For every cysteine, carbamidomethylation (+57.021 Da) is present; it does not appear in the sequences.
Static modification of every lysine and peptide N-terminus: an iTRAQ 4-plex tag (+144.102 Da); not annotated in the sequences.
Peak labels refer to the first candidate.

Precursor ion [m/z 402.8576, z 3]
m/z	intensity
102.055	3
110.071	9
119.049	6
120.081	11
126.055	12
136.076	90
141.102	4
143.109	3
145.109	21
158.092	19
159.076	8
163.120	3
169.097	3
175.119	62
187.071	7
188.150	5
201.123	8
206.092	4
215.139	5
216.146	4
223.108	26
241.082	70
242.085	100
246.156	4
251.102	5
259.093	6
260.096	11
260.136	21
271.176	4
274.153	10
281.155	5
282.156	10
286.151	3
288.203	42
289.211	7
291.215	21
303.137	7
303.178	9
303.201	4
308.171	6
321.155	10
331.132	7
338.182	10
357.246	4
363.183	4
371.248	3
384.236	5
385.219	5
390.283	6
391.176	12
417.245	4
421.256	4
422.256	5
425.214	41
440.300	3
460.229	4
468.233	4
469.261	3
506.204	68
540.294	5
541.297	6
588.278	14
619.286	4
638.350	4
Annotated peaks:
ion	m/z
y1 +R	175.119
y2 +Y	338.182
y3 +S	425.214
y4 +Y	588.278
b1 +D	260.136
b2 +M	391.176
b3 +D	506.204
b4 +L	619.286
y1-NH3	158.092
y2-NH3	321.155
a2	363.183
imm. Y	136.076
whole tag	145.109
Call: DMDLYSYR (prob. 0.99)
Share of listed intensity explained: 42%

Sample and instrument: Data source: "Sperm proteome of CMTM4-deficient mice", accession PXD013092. The specimen is from Mus musculus. Conditions of this sample: material: sperm; itraq mix: Cmtm4 knockout and wild type. Enzyme: trypsin. For these measurements the instrument was Q Exactive.